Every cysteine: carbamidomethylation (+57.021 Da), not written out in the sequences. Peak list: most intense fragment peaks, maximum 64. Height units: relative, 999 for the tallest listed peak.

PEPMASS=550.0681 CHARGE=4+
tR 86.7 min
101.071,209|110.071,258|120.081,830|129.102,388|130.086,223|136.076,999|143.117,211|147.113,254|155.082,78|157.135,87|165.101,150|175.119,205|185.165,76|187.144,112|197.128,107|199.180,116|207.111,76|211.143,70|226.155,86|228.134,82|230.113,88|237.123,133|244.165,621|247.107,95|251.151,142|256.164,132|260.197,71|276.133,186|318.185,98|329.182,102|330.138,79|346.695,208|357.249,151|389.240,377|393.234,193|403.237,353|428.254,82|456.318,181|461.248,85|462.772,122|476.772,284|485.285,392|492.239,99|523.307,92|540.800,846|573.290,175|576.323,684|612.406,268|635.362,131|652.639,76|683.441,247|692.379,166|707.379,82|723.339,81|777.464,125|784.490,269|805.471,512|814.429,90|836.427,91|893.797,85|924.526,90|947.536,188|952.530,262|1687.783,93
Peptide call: RVHLEGIFQAVYTAGVVLPK, 0.99
PTMs: none; Elemental formula: C103H165N27O26; Error: +0.6 ppm; Backbone bonds with an ion: 14 of 19; From protein: Glycylpeptide N-tetradecanoyltransferase 1 (NMT1, P30419); Residues: 270-289; Taxon: Homo sapiens
Ion assignments: {"imm. Q": 101.071, "imm. H": 110.071, "b(2)-NH3(2+)": 120.081, "y(1)-H2O": 129.102, "y(1)-NH3": 130.086, "imm. Y": 136.076, "y(1)": 147.113, "int. LP": 211.143, "y(2)-H2O": 226.155, "int. AGV": 228.134, "int. TAG": 230.113, "y(2)": 244.165, "int. HL": 251.151, "int. GVV": 256.164, "int. FQ": 276.133, "b(5)(2+)": 318.185, "int. TAGV": 329.182, "b(6)(2+)": 346.695, "y(3)": 357.249, "b(3)": 393.234, "b(7)(2+)": 403.237, "y(4)": 456.318, "b(8)(2+)": 476.772, "b(9)(2+)": 540.800, "b(10)(2+)": 576.323, "y(6)": 612.406, "b(5)": 635.362, "y(7)": 683.441, "b(6)": 692.379, "b(12)(2+)": 707.379, "y(8)": 784.490, "b(7)": 805.471, "b(8)": 952.530}

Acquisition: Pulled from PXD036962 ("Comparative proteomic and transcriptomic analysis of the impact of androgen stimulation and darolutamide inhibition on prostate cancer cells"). The sample originates from Homo sapiens. Sample conditions: strain: VCaP; material: prostate cancer cell line. Protease used: trypsin. The instrument was Q Exactive Plus, and the fragmentation method was HCD.